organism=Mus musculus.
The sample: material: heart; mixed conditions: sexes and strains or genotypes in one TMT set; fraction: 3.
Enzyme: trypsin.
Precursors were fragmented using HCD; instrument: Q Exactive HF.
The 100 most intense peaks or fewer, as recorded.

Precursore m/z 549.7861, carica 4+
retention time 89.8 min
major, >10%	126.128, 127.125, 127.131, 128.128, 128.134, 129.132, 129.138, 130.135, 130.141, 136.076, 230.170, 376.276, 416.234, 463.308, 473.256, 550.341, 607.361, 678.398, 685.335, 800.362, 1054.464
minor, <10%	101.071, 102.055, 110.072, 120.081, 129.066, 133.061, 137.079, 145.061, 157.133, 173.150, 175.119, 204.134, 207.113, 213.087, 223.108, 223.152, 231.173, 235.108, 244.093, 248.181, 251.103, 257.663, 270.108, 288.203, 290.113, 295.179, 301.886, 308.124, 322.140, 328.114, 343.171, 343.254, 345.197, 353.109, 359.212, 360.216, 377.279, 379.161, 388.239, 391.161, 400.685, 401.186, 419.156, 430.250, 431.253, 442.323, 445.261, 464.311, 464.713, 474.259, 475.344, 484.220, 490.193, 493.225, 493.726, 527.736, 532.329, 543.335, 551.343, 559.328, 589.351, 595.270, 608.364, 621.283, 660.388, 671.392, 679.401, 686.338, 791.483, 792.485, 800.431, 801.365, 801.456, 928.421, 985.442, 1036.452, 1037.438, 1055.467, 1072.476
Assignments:
mz,ion
473.256,b(3)
136.076,imm. Y
376.276,y(1)
607.361,y(4)
129.132,tag reporter
127.125,tag reporter
230.170,intact tag
128.128,tag reporter
127.131,tag reporter
685.335,b(5)
463.308,y(2)
129.138,tag reporter
130.141,tag reporter
678.398,y(5)
126.128,tag reporter
800.362,b(6)
1054.464,b(9)-H2O
416.234,b(2)
130.135,tag reporter
128.134,tag reporter
345.197,b(1)
791.483,y(6)
608.364,y(4) isotope
474.259,b(3) isotope
213.087,internal PD
686.338,b(5) isotope
328.114,internal PDD
101.071,imm. Q
1055.467,b(9)-H2O isotope
660.388,y(5)-H2O
1072.476,b(9)
679.401,y(5) isotope
801.365,b(6) isotope
290.113,internal GSY-H2O
589.351,y(4)-H2O
377.279,y(1) isotope
388.239,a(2)
235.108,internal YA
464.311,y(2) isotope
129.066,internal AG
379.161,internal GSYA
928.421,b(7)
308.124,internal GSY
532.329,y(3)-H2O
985.442,b(8)
322.140,internal SYA
137.079,imm. Y isotope
295.179,y(4)-H2O++
792.485,y(6) isotope
244.093,internal DQ
445.261,a(3)
223.108,internal SY-CO
207.113,internal YA-CO
251.103,internal SY
145.061,internal GS
270.108,internal GPD
231.173,intact tag isotope
223.152,y(2)-H2O++
Top hit: [+229.1629]-DAGPDDQGSYAVIAGSSK[+229.1629]
Estimated confidence: firm, 99%
Modified residues: a TMT 6/10/11-plex tag on the N-terminus and a TMT 6/10/11-plex tag on K18
Formula: C88[13C]8H152N22[15N]2O34
Theoretical neutral mass: 2195.1112 Da
Matched intensity: 74%
Cleavages seen: 13 of 17
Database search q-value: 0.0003
Protein match: Myosin-binding protein C, cardiac-type (Mybpc3, A9JR55)
Position in protein: 70-87
Neutral mass: 2195.115 Da
Order taken from the database: P4-D5, Y10-V12, G15-S16